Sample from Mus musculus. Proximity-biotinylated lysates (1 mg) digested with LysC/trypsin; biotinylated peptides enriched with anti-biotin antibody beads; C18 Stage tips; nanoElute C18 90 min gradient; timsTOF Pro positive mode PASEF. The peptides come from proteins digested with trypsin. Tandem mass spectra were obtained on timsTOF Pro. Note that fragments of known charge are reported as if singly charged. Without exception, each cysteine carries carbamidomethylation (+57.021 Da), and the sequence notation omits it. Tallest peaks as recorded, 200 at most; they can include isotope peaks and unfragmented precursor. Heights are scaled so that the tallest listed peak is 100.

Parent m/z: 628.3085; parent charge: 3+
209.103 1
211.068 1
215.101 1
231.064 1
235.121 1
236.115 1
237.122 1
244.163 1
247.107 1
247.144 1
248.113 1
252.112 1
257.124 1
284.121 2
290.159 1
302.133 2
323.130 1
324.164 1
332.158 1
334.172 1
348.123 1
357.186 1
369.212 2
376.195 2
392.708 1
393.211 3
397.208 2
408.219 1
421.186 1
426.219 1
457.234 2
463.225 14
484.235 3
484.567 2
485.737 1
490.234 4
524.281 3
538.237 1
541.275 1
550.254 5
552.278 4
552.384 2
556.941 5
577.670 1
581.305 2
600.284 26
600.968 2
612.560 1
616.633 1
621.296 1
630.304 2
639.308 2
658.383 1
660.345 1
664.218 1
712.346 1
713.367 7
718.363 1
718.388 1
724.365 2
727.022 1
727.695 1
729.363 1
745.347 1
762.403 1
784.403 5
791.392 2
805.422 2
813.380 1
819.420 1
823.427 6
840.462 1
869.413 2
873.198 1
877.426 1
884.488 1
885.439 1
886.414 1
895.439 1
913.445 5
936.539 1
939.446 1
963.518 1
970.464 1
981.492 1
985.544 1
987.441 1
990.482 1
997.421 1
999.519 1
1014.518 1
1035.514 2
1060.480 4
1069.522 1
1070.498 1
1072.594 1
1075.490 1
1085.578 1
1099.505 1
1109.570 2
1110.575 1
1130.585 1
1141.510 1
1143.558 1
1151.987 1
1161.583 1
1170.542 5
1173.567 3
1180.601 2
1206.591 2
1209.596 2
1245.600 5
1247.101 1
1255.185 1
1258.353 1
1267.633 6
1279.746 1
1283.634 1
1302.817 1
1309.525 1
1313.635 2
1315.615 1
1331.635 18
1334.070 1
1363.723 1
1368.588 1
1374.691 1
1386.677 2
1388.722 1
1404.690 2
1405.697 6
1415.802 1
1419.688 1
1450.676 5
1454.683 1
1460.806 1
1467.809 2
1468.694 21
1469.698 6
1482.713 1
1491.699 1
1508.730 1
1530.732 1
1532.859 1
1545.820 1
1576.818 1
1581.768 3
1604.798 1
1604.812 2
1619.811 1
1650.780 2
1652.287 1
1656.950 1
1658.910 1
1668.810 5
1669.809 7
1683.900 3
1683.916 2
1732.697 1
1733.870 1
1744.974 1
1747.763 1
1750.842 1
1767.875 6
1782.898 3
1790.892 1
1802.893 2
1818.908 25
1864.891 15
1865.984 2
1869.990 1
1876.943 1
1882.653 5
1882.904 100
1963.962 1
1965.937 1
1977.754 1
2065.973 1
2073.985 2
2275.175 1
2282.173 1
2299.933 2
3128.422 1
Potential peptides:
#1 DVSLHSALM[+15.9949]EAIHSSGGR [99%]
Modifications: oxidation on M9; Molecular formula: C77H127N25O28S; Calculated mass: 1881.9003 Da; Share of listed intensity explained: 61%; Backbone bonds with an ion: 14 of 17; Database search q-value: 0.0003; Protein: Protein cordon-bleu (Cobl, Q5NBX1); Residues: 1182-1199; Precursor neutral mass: 1881.904 Da; Order not shown by the fragments: S15-R18
Interpreted peaks: y4 = 376.20; y5 = 463.23; y6 = 600.28; y7 = 713.37; y7^2 = 357.19; y8 = 784.40; y8^2 = 392.71; y9 = 913.45; y10 = 1060.48; y11 = 1173.57; y13 = 1331.64; y14 = 1468.69; y15 = 1581.77; y15^2 = 791.39; y16 = 1668.81; y16^3 = 556.94; y17 = 1767.88; b2 = 215.10; b3 = 302.13; b5 = 552.28; b6 = 639.31; b8 = 823.43; b9 = 970.46; b9^2 = 485.74; b10 = 1099.51; b10^2 = 550.25; b11 = 1170.54; b12 = 1283.63; y9-18 = 895.44; y11-64 = 1109.57; y12-64 = 1180.60; y13-64 = 1267.63; y13-18 = 1313.64; y14-64 = 1404.69; y14-18 = 1450.68; y16-64 = 1604.81; y17-17 = 1750.84; b3-18 = 284.12; b4-18 = 397.21; b6-18 = 621.30; b8-18 = 805.42; b10-64 = 1035.51; a5 = 524.28; p = 1882.90; internal M[+15.9949]EA = 348.12; y11-64 iso1 = 1110.58; y14 iso1 = 1469.70; y16 iso1 = 1669.81